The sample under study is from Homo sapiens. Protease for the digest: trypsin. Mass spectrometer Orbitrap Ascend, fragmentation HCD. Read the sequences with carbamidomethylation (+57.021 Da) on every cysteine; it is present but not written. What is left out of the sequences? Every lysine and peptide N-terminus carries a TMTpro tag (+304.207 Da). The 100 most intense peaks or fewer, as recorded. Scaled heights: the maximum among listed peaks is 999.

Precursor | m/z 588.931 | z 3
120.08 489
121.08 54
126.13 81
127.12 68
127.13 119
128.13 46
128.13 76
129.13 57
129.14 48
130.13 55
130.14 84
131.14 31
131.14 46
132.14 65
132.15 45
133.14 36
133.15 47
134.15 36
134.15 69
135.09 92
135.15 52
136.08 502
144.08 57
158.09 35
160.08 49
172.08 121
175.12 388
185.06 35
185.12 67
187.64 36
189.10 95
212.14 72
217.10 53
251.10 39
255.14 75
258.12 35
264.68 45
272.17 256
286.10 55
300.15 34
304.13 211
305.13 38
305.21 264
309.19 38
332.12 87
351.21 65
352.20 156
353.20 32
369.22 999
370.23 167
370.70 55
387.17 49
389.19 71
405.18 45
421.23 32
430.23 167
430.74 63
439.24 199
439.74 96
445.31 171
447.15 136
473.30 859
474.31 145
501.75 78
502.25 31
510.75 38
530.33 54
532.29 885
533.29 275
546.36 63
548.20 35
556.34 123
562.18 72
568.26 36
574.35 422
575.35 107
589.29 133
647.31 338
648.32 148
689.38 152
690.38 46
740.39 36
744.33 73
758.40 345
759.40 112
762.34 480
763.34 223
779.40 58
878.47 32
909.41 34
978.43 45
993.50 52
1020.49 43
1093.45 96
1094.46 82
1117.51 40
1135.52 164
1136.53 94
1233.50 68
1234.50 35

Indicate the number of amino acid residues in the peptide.
The peptide is 12 residues long.

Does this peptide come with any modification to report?
Yes; phosphorylation on S5.

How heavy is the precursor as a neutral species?
Mass (neutral) 1763.771 Da, computed as (m/z − 1.00728) × 3.

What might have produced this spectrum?
PATDS[Phospho]FDDYPPR
Conf.: 99%

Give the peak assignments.
  369.22 y3
  532.29 y4
  473.30 b2
  136.08 Y immonium
  120.08 F immonium
  762.34 y6
  574.35 b3
  175.12 y1
  758.40 b5-98
  647.31 y5
  533.29 y4 13C
  305.21 tag ion
  272.17 y2
  763.34 y6 13C
  445.31 a2
  370.23 y3 13C
  1135.52 b8-98
  352.20 y3-17
  689.38 b4
  648.32 y5 13C
  474.31 b2 13C
  556.34 b3-18
  127.13 reporter
  759.40 b5-98 13C
  575.35 b3 13C
  1093.45 y9-98
  1136.53 b8-98 13C
  130.14 reporter
  1094.46 y9-98 13C
  126.13 reporter
  128.13 reporter
  255.14 y2-17
  744.33 y6-18
  134.15 reporter
  1233.50 b8
  127.12 reporter
  185.12 y3^2+
  132.14 reporter
  351.21 y3-18
  546.36 a3
  129.13 reporter
  130.13 reporter
  121.08 F immonium 13C
  135.15 reporter
  129.14 reporter
  133.15 reporter
  128.13 reporter
  131.14 reporter
  690.38 b4 13C
  132.15 reporter
  978.43 y8-98
  1020.49 b7-98
  134.15 reporter
  133.14 reporter
  1234.50 b8 13C
  158.09 y1-17
  909.41 y7
  353.20 y3-17 13C
  131.14 reporter

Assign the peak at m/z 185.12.
Peak at m/z 185.12, assigned y3^2+: the last 3 residues (PPR), charge 2+.